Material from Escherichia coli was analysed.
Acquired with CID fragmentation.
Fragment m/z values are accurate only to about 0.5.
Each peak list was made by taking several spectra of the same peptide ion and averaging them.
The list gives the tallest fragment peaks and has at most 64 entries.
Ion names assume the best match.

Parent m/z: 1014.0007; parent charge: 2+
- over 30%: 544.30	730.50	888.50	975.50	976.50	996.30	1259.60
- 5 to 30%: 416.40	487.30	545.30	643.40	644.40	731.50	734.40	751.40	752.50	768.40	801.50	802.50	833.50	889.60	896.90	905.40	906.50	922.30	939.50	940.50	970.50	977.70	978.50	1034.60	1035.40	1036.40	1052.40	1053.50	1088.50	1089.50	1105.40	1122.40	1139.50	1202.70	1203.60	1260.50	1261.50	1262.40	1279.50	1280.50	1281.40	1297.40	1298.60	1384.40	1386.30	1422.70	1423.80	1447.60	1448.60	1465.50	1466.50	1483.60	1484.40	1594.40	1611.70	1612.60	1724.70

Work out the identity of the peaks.
975.50 y10+, 544.30 y5+, 730.50 y7+, 888.50 y9+, 1259.60 y13+, 976.50 y10+ isotope, 1260.50 y13+ isotope, 1422.70 y14+, 1052.40 b9+, 801.50 y8+, 1035.40 b9-NH3+, 1088.50 y11+, 1483.60 b14+, 643.40 y6+, 889.60 y9+ isotope, 731.50 y7+ isotope, 1423.80 y14+ isotope, 1466.50 b14-NH3+, 1053.50 b9+ isotope, 545.30 y5+ isotope, 1089.50 y11+ isotope, 1297.40 b12+, 416.40 y3+, 1202.70 y12+, 1484.40 b14+ isotope, 1036.40 b9-NH3+ isotope, 802.50 y8+ isotope, 768.40 b6+, 1122.40 b10-NH3+, 1465.50 b14-H2O+, 896.90 y17++, 1280.50 b12-NH3+, 939.50 b8+, 1611.70 b16+, 751.40 b6-NH3+, 1139.50 b10+, 1724.70 b17+, 922.30 b8-NH3+, 1203.60 y12+ isotope, 487.30 y4+, 940.50 b8+ isotope, 1298.60 b12+ isotope, 1384.40 b13+, 644.40 y6+ isotope, 1281.40 b12-NH3+ isotope, 1279.50 b12-H2O+, 1034.60 b9-H2O+, 1612.60 b16+ isotope, 970.50 y18++

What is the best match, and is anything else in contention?
SFQNQYGNISSASVGAIQR
How sure: secure
Close rivals: nothing close

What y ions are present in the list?
y3, y4, y5, y6, y7, y8, y9, y10, y11, y12, y13, y14, y17 and y18.